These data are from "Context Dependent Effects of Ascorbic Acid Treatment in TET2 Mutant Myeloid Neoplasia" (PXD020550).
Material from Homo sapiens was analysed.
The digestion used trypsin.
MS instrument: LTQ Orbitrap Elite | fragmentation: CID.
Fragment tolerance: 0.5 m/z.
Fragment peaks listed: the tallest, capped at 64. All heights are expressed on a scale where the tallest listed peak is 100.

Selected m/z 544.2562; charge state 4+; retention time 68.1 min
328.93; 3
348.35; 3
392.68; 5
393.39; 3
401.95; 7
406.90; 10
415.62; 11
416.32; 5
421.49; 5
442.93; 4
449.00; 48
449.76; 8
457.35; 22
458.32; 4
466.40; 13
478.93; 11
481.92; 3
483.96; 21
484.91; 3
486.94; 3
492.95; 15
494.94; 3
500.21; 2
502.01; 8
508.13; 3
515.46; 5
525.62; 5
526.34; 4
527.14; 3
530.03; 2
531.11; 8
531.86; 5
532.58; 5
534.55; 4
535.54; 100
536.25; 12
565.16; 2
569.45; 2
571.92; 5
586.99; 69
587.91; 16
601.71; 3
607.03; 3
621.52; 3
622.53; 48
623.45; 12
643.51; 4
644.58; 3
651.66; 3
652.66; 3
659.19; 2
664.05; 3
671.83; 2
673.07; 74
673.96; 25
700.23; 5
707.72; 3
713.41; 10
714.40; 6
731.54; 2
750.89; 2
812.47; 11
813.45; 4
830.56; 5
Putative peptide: EGRPFSGVTACLDFCAHAHR [confident, 99%]
Elemental formula: C93H140N30O27S2
Matched intensity: 59%
Backbone bonds with an ion: 5 of 19
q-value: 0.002
Protein: Methylcytosine dioxygenase TET2 (TET2, Q6N021)
Residues the ladder does not order: E1-V8, D13-R20
Assignments:
b8++ or y11+++: 415.62
y12+++: 449.00
b9++: 466.40
y8++: 478.93
b10-H2O++: 492.95
y9++: 535.54
y10++: 586.99
y11++: 622.53
y12++: 673.07
b7-H2O or y13-H2O++: 713.41
b8-H2O: 812.47
b8: 830.56